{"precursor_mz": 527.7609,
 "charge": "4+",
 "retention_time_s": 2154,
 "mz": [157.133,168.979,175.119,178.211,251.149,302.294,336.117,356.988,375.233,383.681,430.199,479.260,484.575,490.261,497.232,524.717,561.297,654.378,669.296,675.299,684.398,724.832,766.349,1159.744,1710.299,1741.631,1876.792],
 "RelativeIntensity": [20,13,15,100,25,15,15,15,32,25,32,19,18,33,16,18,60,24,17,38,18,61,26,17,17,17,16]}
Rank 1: IHDLPEDERDEVVADLSR
Match confidence: 0.90
Chemical formula: C88H142N26O34 | Monoisotopic mass: 2107.0182 Da | Share of listed intensity explained: 39% | Cleavages seen: 8 of 17 | Protein: histidine kinase (MSMEG_0246, A0QP22) | Taxon: Mycolicibacterium smegmatis | Residues whose order the peaks leave open: I1-H2, D3-L4, P5-E11, L16-S17
Matched peaks: y1 175.119, b2 251.149, y3 375.233, b4 479.260, y4 490.261, y5 561.297, b11(2+) 675.299, b12(2+) 724.832

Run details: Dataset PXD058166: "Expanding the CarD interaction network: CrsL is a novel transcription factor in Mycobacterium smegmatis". Sample from Mycolicibacterium smegmatis. Recorded for this sample: material: cells; genotype: ApeB-FLAG; treatment: anhydrotetracycline induction; dose: 10 ng/mL anhydrotetracycline; time: stationary phase (24 h); medium: Middlebrook 7H9 with 0.2% glycerol and 0.05% Tween 80; extract: anti-FLAG immunoprecipitation eluate. Enzymatic digestion was performed using trypsin. MS instrument: Orbitrap Fusion Lumos | fragmentation: HCD.